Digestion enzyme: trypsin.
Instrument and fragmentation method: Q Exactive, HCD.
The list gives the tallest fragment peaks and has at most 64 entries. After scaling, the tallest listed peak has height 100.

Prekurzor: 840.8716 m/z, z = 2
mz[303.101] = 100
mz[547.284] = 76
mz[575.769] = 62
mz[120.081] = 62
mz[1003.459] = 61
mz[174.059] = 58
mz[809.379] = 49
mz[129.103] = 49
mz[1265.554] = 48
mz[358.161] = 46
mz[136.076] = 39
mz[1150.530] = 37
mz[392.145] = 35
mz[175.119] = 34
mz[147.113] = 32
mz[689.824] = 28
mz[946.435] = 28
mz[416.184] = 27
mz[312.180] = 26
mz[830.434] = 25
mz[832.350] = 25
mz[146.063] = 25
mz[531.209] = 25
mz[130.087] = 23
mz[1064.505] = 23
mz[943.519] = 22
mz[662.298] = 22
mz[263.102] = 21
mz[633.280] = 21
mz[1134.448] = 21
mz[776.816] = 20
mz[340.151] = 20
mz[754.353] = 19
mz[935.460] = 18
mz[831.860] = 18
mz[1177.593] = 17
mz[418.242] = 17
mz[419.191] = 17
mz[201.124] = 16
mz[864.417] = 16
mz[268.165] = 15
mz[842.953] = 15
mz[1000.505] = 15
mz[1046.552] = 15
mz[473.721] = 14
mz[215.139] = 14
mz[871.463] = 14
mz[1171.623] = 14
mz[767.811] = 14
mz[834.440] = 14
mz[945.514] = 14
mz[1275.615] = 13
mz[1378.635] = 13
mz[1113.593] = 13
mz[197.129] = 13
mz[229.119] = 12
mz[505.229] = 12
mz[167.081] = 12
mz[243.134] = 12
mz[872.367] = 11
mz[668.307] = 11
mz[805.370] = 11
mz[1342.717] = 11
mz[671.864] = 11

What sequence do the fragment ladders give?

A precursor at m/z 840.8716 with charge 2+ means a neutral mass of 1679.729 Da.

y series, C-terminal residue first, counted from water plus a proton (19.018):
y1 147.113: +128.095 = K
y3 418.242: +271.129 = a mass that would fit D + R
y4 547.284: +129.042 = E
y6 809.379: +262.095 = a mass that would fit D + F, or M + M
y7 946.435: +137.056 = H
y8 1003.459: +57.024 = G
y9 1150.530: +147.071 = F
y10 1265.554: +115.024 = D
y11 1378.635: +113.081 = L/I
Subtract the last y ion from the whole peptide (MH+): 302.10 = a gap, not read here

The b series is read from the N-terminus and starts from a proton (1.007):
b1 174.059: +173.052 = M with the terminal +42.01
b2 303.101: +129.042 = E
b3 416.184: +113.083 = L/I
b4 531.209: +115.025 = D
b? 872.367: +341.158 = a gap, not read here
b? 1134.448: +262.081 = a mass that would fit D + F, or D + M(+15.99), or M + M

What the steps support is [+42.0106]-MELDFGH<262.081>E<271.129>K; they leave the rest open. Each L may be isoleucine.

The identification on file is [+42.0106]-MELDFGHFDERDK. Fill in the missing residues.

Gap 262.081 -> FD (262.095)
Gap 271.129 -> RD (271.128)
The whole peptide comes to 1679.725 Da, against 1679.729 measured.

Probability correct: 99%
Assigned peaks: 120.081 = imm. F | 129.103 = y1-H2O | 130.087 = y1-NH3 | 146.063 = a1 | 147.113 = y1 | 174.059 = b1 | 201.124 = internal LD-CO | 215.139 = internal EL-CO | 229.119 = internal LD | 243.134 = internal EL | 263.102 = internal DF | 303.101 = b2 | 340.151 = internal ELD-H2O | 358.161 = internal ELD | 392.145 = internal FDE | 416.184 = b3 | 418.242 = y3 | 473.721 = y7 2+ | 505.229 = internal ELDF | 531.209 = b4 | 547.284 = y4 | 575.769 = y9 2+ | 633.280 = y10 2+ | 689.824 = y11 2+ | 754.353 = y12 2+ | 767.811 = b12 2+ | 809.379 = y6 | 831.860 = p-H2O 2+ | 832.350 = p-NH3 2+ | 872.367 = b7 | 946.435 = y7 | 1003.459 = y8 | 1134.448 = b9 | 1150.530 = y9 | 1265.554 = y10 | 1378.635 = y11
Looks chimeric with: GRLYPWGIVEVENQAHC[+57.0215]DFVK (3+, m/z 839.75): 668.307 = y5 | 805.370 = y6 | 830.434 = b7 | 943.519 = b8 | 1171.623 = b10